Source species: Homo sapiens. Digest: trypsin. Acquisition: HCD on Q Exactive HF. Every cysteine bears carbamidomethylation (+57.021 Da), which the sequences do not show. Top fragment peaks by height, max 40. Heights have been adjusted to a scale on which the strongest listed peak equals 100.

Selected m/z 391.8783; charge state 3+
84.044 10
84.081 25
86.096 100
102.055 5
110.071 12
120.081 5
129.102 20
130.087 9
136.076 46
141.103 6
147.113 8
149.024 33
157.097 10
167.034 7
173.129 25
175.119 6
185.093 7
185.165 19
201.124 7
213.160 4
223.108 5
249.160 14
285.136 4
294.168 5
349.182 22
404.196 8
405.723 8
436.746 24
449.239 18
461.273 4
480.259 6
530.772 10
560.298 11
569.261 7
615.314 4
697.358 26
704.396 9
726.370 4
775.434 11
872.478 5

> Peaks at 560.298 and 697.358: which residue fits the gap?
The interval measures 137.060 and matches histidine (H), residue mass 137.059.

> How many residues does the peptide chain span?
Peptide length = 9 residues.

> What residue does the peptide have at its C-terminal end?
Lysine, symbol K.

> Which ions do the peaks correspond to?
147.113 y1 +K, 404.196 y3 +PC, 560.298 y4 +R, 697.358 y5 +H, 349.182 y5 2+, 405.723 y6 2+ +I, 449.239 y7 2+ +S, 530.772 y8 2+ +Y, 129.102 y1-H2O, 130.087 y1-NH3, 249.160 a2, 173.129 SI-CO internal, 201.124 SI internal, 294.168 HR internal, 84.081 Imm-K-NH3, 86.096 Imm-L/I, 110.071 Imm-H, 136.076 Imm-Y

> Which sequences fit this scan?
{"LYSIHRPCK": "very strong"}
Likely also present: VLSPADKTNVK/3 at m/z 391.23, with 213.160 b2, 461.273 y4, 704.396 y6, 775.434 y7, 872.478 y8